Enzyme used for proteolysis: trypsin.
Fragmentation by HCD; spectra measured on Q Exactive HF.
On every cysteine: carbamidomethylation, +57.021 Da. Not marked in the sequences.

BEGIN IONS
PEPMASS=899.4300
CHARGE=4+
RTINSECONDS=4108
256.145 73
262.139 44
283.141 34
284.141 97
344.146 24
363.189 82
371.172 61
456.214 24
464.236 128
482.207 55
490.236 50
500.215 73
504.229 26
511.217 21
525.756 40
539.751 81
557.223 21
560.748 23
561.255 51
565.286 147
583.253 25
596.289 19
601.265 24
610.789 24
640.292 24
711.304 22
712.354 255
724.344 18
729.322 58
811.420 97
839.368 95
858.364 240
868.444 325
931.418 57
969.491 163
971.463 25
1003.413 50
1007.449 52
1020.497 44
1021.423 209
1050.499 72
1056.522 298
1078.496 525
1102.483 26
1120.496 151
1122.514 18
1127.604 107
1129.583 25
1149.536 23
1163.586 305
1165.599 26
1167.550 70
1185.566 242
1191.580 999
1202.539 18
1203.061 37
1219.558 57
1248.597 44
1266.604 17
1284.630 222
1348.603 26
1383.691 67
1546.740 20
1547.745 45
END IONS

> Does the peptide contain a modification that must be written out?
Negative.

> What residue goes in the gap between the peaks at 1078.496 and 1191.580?
The interval measures 113.084 and matches leucine or isoleucine (L/I), residue mass 113.084.

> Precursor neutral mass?
3593.691 Da, from (m/z − 1.00728) × 4.

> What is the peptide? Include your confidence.
FYQERDPAAIPWSETGAEYVVESTGVFTTTDK
Confidence: confident

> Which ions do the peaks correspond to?
ion	m/z
int. PW-28	256.145
y2	262.139
y5^2	283.141
int. PW	284.141
y3	363.189
int. PWS	371.172
y4	464.236
int. PWSE	500.215
b8^2	504.229
b9^2	539.751
y5	565.286
b10^2	596.289
int. PWSET	601.265
y6	712.354
b5	724.344
y7	811.420
b6	839.368
y8	868.444
y9	969.491
b8	1007.449
a9	1050.499
y10	1056.522
b9	1078.496
a10	1163.586
y11-18	1167.550
y11	1185.566
b10	1191.580
y12-18	1266.604
y12	1284.630
y13	1383.691
y14	1546.740